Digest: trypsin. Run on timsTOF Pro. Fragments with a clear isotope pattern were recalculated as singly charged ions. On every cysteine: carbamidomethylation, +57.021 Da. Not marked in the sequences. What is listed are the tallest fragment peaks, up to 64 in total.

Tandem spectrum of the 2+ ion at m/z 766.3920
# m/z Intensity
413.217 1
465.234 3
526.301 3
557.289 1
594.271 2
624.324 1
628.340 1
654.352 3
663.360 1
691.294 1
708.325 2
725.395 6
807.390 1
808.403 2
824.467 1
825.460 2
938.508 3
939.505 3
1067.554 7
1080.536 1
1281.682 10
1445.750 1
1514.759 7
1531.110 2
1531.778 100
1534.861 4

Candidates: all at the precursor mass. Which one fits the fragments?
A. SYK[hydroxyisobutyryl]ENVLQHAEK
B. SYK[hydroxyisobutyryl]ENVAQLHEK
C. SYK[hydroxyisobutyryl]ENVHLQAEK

The answer is B, SYK[hydroxyisobutyryl]ENVAQLHEK. Looking at matched b and y ions, we get 9 for A, 12 for B and 9 for C.

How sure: strong
Annotation:
413.217 → y3
465.234 → b3
526.301 → y4
594.271 → b4
654.352 → y5
691.294 → b5-NH3
708.325 → b5
725.395 → y6
807.390 → b6
824.467 → y7
938.508 → y8
1067.554 → y9
1281.682 → y10
1531.778 → parent